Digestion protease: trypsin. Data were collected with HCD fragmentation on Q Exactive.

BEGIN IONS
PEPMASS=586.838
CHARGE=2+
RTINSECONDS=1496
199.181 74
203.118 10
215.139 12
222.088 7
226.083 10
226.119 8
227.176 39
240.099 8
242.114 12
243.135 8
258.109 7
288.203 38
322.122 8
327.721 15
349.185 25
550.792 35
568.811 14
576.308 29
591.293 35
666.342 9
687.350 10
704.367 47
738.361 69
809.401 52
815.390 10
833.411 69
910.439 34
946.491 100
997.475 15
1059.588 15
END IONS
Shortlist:
1. ILLEQQVSSR (high, 99%)
Monoisotopic mass: 1171.6561 Da
Intensity explained: 55%
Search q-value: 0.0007
Observed mass: 1171.661 Da
Residues the ladder does not order: Q6-V7, S8-R10
Annotated peaks:
m/z 349.19: y3
m/z 576.31: y5
m/z 704.37: y6
m/z 833.41: y7
m/z 946.49: y8
m/z 1059.59: y9
m/z 227.18: b2
m/z 687.35: y6-NH3
m/z 815.39: y7-H2O
m/z 199.18: a2
m/z 215.14: internal LE-CO
m/z 240.10: internal EQ-H2O
m/z 243.14: internal LE
m/z 258.11: internal EQ